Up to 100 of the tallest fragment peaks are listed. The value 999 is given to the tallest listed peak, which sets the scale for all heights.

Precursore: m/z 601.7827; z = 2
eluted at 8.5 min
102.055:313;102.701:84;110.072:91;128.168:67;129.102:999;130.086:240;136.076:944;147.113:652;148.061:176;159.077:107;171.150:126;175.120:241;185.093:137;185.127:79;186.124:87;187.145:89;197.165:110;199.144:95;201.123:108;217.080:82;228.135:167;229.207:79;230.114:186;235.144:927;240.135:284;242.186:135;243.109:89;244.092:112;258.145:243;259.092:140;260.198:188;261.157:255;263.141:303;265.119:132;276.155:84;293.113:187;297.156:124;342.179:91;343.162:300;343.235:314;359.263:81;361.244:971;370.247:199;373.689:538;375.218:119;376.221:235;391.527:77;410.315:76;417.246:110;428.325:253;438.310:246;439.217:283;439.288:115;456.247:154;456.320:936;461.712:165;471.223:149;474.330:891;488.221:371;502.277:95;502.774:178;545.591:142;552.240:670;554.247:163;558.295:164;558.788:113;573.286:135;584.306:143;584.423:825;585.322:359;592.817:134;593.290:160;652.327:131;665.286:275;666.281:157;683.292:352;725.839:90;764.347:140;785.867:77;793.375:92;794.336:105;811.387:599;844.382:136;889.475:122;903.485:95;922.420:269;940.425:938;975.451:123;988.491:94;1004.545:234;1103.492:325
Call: VYEKEDYEK (almost certain)
Molecular formula: C54H79N11O20
Error: +0.5 ppm
Bonds covered: 8 of 8
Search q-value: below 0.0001
Species: Cellulophaga lytica
Measured neutral mass: 1201.551 Da
Fragment annotation:
y1 147.113
y2 276.155
y3 439.217
y4 554.247
y5 683.292
y6 811.387
y7 940.425
y8 1103.492
y8(2+) 552.240
b2 263.141
b6 764.347
y1-18 129.102
y1-17 130.086
y2-18 258.145
y5-18 665.286
y6-18 793.375
y7-18 922.420
y7-18(2+) 461.712
a2 235.144
imm. E 102.055
imm. Y 136.076

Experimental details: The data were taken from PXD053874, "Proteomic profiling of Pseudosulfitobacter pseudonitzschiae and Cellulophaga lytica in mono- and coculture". Species in the dataset: Cellulophaga lytica and Pseudosulfitobacter pseudonitzschiae. Sample conditions: material: cells from agar colonies; medium: RMAR agar (1.2% agar). Digestion of the proteins employed trypsin. Which instrument and fragmentation? Orbitrap Exploris 480 and HCD.